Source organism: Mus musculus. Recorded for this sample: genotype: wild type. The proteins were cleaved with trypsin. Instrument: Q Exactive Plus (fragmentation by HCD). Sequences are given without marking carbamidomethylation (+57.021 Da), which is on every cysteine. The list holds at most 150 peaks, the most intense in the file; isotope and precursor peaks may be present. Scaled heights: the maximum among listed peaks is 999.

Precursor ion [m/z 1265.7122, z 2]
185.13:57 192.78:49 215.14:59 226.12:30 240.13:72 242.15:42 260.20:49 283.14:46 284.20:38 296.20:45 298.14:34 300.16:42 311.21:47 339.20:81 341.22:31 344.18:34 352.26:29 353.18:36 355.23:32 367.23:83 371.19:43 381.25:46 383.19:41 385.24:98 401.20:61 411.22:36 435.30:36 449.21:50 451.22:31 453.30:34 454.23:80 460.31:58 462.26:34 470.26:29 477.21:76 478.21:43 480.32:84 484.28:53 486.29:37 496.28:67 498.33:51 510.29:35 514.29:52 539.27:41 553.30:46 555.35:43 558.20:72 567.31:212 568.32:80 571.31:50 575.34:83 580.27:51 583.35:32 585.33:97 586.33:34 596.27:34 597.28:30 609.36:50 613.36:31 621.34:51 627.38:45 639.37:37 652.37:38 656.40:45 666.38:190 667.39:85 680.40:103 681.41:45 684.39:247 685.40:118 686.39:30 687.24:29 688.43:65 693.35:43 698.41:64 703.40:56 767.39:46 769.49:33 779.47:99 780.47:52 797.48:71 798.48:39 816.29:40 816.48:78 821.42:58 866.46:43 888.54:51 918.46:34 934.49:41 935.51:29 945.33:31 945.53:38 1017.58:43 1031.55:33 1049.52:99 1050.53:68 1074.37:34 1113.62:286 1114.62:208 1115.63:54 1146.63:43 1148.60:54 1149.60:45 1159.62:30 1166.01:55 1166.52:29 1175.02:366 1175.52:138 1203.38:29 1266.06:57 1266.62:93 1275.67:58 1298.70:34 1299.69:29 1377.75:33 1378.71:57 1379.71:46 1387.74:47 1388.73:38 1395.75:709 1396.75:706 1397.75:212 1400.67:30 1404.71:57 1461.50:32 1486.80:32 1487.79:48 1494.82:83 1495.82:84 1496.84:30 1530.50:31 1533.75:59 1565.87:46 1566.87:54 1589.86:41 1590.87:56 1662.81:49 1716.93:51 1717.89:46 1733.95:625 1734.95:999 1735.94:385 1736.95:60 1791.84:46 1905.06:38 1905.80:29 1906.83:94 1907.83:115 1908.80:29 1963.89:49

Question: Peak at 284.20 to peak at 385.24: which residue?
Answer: Taking the difference yields 101.04, in agreement with threonine (T), residue mass 101.05.

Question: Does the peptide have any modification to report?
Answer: Yes. The peptide carries the following: deamidation on N22.

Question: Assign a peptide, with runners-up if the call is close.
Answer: ALVTLEGIPAAVPGQPAELQLN[Deamidated]VTK - 95%

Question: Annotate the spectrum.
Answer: 185.13 = b2; 240.13 = internal PAA; 242.15 = internal AAV; 283.14 = internal PGQ; 284.20 = b3; 298.14 = internal PAE; 300.16 = internal LEG; 339.20 = internal GIPA; 344.18 = internal TLE; 353.18 = internal ELQ-H2O; 355.23 = internal LQL; 367.23 = b4-H2O; 371.19 = internal ELQ; 385.24 = b4; 401.20 = internal TLEG; 411.22 = internal PAEL; 462.26 = y4; 470.26 = internal LQLN[Deamidated]; 480.32 = b5-H2O; 484.28 = internal ELQL; 498.33 = b5; 575.34 = y5; 580.27 = internal PGQPAE; 609.36 = b6-H2O; 627.38 = b6; 652.37 = internal PAELQL; 656.40 = a7; 666.38 = b7-H2O; 667.39 = b7-H2O M+1; 684.39 = b7; 685.40 = b7 M+1; 703.40 = y6; 779.47 = b8-H2O; 780.47 = b8-H2O M+1; 797.48 = b8; 798.48 = b8 M+1; 816.48 = y7; 945.53 = y8; 1113.62 = y10; 1114.62 = y10 M+1; 1115.63 = y10 M+2; 1298.70 = y12; 1377.75 = y13-H2O; 1378.71 = y13-NH3; 1395.75 = y13; 1396.75 = y13 M+1; 1397.75 = y13 M+2; 1494.82 = y14; 1495.82 = y14 M+1; 1565.87 = y15; 1566.87 = y15 M+1; 1716.93 = y17-NH3; 1733.95 = y17; 1734.95 = y17 M+1; 1735.94 = y17 M+2; 1736.95 = y17 M+3

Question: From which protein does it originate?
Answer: Intercellular adhesion molecule 5 (Icam5, Q60625), residues 350 to 374.

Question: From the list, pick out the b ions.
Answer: b2, b3, b4, b5, b6, b7 and b8.

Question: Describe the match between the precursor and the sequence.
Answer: Computed m/z 1265.7100, giving +1.8 ppm error.